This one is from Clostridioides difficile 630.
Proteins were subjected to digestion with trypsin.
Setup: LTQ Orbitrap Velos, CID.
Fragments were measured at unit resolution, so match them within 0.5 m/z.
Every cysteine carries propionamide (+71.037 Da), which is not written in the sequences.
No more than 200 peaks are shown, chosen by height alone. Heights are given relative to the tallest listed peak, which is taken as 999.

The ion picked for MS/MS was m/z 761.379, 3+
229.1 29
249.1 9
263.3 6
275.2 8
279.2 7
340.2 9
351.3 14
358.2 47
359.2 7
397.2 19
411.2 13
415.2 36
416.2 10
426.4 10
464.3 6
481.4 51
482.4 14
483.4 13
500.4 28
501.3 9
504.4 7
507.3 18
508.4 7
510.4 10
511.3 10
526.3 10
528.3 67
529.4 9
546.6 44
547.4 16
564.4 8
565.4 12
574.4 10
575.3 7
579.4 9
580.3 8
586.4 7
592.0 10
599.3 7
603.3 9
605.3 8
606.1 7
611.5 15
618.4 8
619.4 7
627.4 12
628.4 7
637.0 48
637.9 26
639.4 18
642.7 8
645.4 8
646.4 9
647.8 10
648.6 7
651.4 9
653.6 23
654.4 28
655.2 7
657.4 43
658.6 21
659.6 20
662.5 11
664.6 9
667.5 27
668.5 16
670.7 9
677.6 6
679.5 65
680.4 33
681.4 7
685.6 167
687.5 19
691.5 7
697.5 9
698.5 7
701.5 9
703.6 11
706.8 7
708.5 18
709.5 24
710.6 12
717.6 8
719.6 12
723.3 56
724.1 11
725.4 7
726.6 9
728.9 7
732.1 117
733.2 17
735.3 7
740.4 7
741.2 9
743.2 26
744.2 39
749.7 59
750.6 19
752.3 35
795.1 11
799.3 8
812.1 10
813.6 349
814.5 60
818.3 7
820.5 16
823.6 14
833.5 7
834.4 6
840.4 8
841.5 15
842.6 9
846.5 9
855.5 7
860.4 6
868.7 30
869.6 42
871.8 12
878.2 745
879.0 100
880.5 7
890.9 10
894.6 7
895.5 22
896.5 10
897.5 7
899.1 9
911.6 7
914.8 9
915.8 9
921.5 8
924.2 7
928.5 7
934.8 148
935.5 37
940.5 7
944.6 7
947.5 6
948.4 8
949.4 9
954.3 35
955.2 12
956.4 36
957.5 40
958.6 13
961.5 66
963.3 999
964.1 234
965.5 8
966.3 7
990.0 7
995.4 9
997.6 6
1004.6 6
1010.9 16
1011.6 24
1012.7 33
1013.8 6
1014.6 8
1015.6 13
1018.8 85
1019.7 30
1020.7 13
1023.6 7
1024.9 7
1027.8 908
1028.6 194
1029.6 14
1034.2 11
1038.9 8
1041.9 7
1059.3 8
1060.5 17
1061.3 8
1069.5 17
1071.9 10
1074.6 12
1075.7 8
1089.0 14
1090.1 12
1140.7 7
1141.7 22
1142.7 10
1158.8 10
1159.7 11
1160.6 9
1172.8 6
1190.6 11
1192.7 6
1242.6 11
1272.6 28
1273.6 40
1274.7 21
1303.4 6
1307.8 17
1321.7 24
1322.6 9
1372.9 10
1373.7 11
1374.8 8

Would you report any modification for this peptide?
None to report.

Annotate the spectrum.
y8 961.5
y8^2 481.4
y11^2 667.5
y12^2 732.1
y13^2 813.6
y14^2 878.2
y15^2 934.8
y16^2 963.3
y17^2 1027.8
y17^3 685.6
b2 229.1
b3 358.2
b4 415.2
b5 528.3
b6 657.4
b11 1321.7
y17-18^2 or y17-17^2 1018.8
b3+i 359.2
b4+i 416.2
b5+i 529.4
b11+i 1322.6

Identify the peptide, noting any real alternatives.
DLEGLEYEQLMPFVEVDKK (prob. 99%)